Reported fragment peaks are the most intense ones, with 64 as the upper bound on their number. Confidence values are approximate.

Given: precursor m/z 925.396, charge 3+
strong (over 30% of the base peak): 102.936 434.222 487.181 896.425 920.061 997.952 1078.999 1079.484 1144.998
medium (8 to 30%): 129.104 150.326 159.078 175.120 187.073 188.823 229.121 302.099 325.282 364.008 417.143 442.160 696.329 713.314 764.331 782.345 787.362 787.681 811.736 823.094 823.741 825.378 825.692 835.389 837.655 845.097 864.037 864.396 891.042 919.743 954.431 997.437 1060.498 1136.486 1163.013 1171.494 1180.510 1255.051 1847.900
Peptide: DADNAMYSSKEHGGDHYTVFDAGMR, probability 0.90
Modifications: none
Calculated monoisotopic mass: 2773.1497 Da
Bonds covered: 8 of 24
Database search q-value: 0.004
Source protein: Diguanylate cyclase (C3Y92_14090, A0A4P6HQU7)
Precursor neutral mass: 2773.166 Da
Stretches of unproven order: D1-A2, N4-A5, M6-Y7, S8-H12, G13-Y17, T18-D21, A22-M24
Annotated peaks: y1 = 175.120 | y4 = 434.222 | y8 = 896.425 | y13++ = 713.314 | y18++ = 997.437 | b2 = 187.073 | b3 = 302.099 | b5 = 487.181 | y21-NH3++ = 1171.494 | a2 = 159.078

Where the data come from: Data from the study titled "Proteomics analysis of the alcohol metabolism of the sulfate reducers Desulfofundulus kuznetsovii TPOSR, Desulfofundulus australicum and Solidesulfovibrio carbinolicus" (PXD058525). The sample: material: cells; genotype: wild type; treatment: electron donor: methanol; dose: 20 mM; medium: sulfate basal medium with cobalt and vitamin B12; time: mid-exponential phase. Protease used: trypsin. MS instrument: Orbitrap Exploris 480 | fragmentation: HCD.